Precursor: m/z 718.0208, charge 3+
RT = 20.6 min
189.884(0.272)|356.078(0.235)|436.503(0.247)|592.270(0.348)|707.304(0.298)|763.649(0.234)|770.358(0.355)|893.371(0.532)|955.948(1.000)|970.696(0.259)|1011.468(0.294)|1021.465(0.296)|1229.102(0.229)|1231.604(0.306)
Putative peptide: LQGTGGVHGNPLKADDC[+57.0215]EGVK
Certainty: 90%
Modifications: carbamidomethylation on C17 | Monoisotopic mass: 2151.0379 Da | Intensity explained: 70% | Bond coverage: 7 of 20 | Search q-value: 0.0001 | Taxon: Aspergillus brasiliensis | Order taken from the database: L1-Q2, G3-V7, H8-N10, P11-L12, A14-D15, C17-K21
What each peak is: 592.270 is y5, 707.304 is y6, 770.358 is y14²⁺, 893.371 is y8, 955.948 is y19²⁺, 1011.468 is y20-NH3²⁺, 1021.465 is y9, 1231.604 is y11

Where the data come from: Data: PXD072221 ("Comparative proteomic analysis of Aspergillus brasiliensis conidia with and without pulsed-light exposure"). The sample was prepared from Aspergillus brasiliensis CBS 101740. Proteins briefly migrated in SDS-PAGE, excised as a single band, cysteines alkylated, trypsin digested; label-free LC-MS/MS on a Q Exactive HF. The sample was digested using trypsin. The experiment used Q Exactive HF as its mass spectrometer.